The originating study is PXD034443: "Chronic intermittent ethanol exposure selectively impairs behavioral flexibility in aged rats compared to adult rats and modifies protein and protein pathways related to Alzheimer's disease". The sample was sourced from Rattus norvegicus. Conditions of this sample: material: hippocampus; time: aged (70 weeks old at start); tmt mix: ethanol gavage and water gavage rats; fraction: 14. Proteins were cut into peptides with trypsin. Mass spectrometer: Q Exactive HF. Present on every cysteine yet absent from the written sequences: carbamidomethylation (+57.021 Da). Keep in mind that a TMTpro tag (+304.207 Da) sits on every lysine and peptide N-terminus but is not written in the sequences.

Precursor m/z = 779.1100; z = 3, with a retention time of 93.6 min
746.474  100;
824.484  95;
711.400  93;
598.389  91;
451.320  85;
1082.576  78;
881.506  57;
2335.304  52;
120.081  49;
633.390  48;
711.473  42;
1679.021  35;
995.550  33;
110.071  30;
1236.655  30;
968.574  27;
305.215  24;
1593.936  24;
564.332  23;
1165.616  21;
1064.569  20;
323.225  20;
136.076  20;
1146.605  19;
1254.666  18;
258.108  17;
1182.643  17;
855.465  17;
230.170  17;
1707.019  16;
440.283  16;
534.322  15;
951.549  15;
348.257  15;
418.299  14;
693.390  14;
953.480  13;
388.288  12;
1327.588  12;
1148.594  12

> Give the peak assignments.
y1+: 451.320
y2+: 598.389
y3+: 711.473
y5+: 968.574
b3+: 564.332
b4+: 711.400
b5+: 824.484
b6+: 881.506
b7+: 995.550
b8+: 1082.576
b10+: 1254.666
y5-NH3+: 951.549
b4-H2O+: 693.390
b8-H2O+: 1064.569
b9-H2O+: 1165.616
b10-H2O+: 1236.655
p+: 2335.304
internal QE: 258.108
imm. F: 120.081
cleaved tag: 305.215

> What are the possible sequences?
SATFIGNSTAIQELFK
Match confidence: firm

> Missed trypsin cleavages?
None present.

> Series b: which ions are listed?
b3, b4, b5, b6, b7, b8 and b10.

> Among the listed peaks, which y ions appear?
y1, y2, y3 and y5.